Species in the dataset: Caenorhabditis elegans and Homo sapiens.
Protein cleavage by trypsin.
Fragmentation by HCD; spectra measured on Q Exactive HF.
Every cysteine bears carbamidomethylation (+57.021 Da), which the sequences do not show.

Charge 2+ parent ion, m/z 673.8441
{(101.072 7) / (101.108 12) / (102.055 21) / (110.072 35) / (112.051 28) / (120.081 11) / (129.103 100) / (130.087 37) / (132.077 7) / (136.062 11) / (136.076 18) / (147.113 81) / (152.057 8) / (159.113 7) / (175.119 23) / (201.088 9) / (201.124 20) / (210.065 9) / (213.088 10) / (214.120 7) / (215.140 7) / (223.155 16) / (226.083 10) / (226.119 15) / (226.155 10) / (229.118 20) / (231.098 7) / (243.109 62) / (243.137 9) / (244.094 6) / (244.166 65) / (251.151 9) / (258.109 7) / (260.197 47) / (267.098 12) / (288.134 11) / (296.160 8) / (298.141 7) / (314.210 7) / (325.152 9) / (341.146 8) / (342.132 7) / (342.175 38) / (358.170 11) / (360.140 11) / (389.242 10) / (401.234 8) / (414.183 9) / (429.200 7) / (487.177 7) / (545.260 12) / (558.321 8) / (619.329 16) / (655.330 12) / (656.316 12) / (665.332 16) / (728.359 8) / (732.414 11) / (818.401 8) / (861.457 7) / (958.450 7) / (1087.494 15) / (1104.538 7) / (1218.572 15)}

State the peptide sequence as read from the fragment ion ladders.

Since the precursor at m/z 673.8441 has charge 2+, its neutral mass is 1345.674 Da.

y ions in order from the C-terminus, measured from water plus a proton (19.018):
y1 147.113: +128.095 = K
y2 260.197: +113.084 = L/I
y3 389.242: +129.045 = E
y5 619.329: +230.087 = possibly E + T
y6 732.414: +113.085 = L/I
y7 861.457: +129.043 = E
y9 1104.538: +243.081 = possibly D + Q, or E + N, or G + W
y10 1218.572: +114.034 = N
Delta mass, final y ion to intact peptide (MH+): 128.11 = K

The b series goes from the N-terminus, and its starting value is a proton (1.007):
b? 358.170: +357.163 = residues left unassigned
b? 728.359: +370.189 = residues left unassigned
b? 958.450: +230.091 = possibly E + T, or M + V
b? 1087.494: +129.044 = E
From the final b ion to the whole peptide (MH+ minus water): 241.18 = possibly K + L/I

The complement of y 1104.538 lies 115.02 from b 358.170: D
The complement of y 861.457 lies 128.06 from b 358.170: Q

Result: KNDQEL{230.091}ELK, incomplete where a mass is shown. L is written for L/I.

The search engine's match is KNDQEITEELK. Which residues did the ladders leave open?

230.091 = TE (calculated 230.090)
Total: 1345.673 Da calculated, 1345.674 Da from the precursor.

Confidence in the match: high
Peaks accounted for: 101.072 is imm(Q) | 101.108 is a1 | 102.055 is imm(E) | 129.103 is y1-H2O | 130.087 is y1-NH3 | 147.113 is y1 | 226.119 is b2-NH3 | 260.197 is y2 | 341.146 is b3-NH3 | 342.132 is TEE-H2O internal | 358.170 is b3 | 360.140 is TEE internal | 389.242 is y3 | 487.177 is NDQE internal | 619.329 is y5 | 665.332 is prec-NH3(2+) | 728.359 is b6 | 732.414 is y6 | 861.457 is y7 | 958.450 is b8 | 1087.494 is b9 | 1104.538 is y9 | 1218.572 is y10